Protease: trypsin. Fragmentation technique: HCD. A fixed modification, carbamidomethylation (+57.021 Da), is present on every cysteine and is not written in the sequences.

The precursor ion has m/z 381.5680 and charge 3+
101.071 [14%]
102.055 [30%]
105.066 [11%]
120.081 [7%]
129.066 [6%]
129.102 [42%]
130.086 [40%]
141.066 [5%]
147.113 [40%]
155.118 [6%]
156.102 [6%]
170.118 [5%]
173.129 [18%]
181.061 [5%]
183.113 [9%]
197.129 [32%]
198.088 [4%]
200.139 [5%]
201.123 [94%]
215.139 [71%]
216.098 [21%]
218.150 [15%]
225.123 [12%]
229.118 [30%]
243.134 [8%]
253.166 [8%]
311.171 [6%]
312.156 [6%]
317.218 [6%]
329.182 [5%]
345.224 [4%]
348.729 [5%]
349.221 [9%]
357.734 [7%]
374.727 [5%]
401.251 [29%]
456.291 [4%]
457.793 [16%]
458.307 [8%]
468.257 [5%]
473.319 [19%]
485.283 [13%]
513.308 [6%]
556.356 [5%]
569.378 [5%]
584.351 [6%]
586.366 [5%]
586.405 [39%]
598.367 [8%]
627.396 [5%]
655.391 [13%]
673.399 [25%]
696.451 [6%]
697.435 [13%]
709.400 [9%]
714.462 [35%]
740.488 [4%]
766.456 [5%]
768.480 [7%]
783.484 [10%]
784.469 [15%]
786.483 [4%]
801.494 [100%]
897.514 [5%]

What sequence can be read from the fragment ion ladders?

Neutral mass 1141.682 Da (precursor m/z 381.5680, 3+).

y series, read from the C-terminus, starting from water plus a proton (19.018):
y1 147.113: +128.095 = K
y2 218.150: +71.037 = A
y3 317.218: +99.068 = V
y4 473.319: +156.101 = R
y5 586.405: +113.086 = L/I
y6 714.462: +128.057 = Q
y7 801.494: +87.032 = S
Gap from the last y ion to MH+: 341.20 = a stretch that the mass alone does not identify

Reading, N- to C-terminus: {341.20}SQLRVAK (unresolved stretches are given as masses). L is written for L/I.

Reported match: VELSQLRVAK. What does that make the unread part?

Gap 341.20 -> VEL (341.195)
Whole peptide: calculated 1141.682 Da, measured 1141.682.

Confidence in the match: secure
Marked peaks: 101.071 is imm(Q); 102.055 is imm(E); 129.102 is y1-H2O; 130.086 is y1-NH3; 147.113 is y1; 198.088 is int(SQ-H2O); 200.139 is y2-H2O; 201.123 is a2; 215.139 is int(EL-CO); 216.098 is int(SQ); 218.150 is y2; 225.123 is int(EL-H2O); 229.118 is b2; 243.134 is int(EL); 311.171 is int(LSQ-H2O); 317.218 is y3; 329.182 is int(LSQ); 349.221 is y6-NH3 2+; 357.734 is y6 2+; 401.251 is y7 2+; 456.291 is y4-NH3; 457.793 is y8 2+; 473.319 is y4; 485.283 is int(SQLR); 513.308 is y9-H2O 2+; 569.378 is y5-NH3; 586.405 is y5; 697.435 is y6-NH3; 714.462 is y6; 783.484 is y7-H2O; 784.469 is y7-NH3; 801.494 is y7